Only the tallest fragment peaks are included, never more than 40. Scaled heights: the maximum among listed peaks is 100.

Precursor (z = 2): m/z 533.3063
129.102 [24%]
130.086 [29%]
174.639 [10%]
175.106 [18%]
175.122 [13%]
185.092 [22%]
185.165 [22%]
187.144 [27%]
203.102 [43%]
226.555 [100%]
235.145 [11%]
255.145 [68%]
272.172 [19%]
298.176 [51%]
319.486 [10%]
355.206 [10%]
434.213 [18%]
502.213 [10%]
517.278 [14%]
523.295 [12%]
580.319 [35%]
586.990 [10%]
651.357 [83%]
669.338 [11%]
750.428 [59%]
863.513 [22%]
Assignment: TTIVAGPAHAK
Conf.: confident, 99%
Modified residues: none
Molecular formula: C47H80N14O14
Share of listed intensity explained: 54%
Bonds covered: 6 of 10
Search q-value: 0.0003
From protein: Uncharacterized protein (FOMPIDRAFT_1032485, S8DSR7)
Residues: 176-186
Observed mass: 1064.598 Da
Peaks accounted for:
y7	651.36
y8	750.43
b3-18	298.18
b2	203.10
y6	580.32
y1-17	130.09
y1-18	129.10
y9	863.51
b2-18	185.09
a2	175.11
y5	523.30
y3	355.21

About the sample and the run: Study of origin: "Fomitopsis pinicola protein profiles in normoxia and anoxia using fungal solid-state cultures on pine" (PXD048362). Taxon: Fomitopsis pinicola. The protein sample was treated with trypsin for digestion. The instrument was Orbitrap Exploris 480.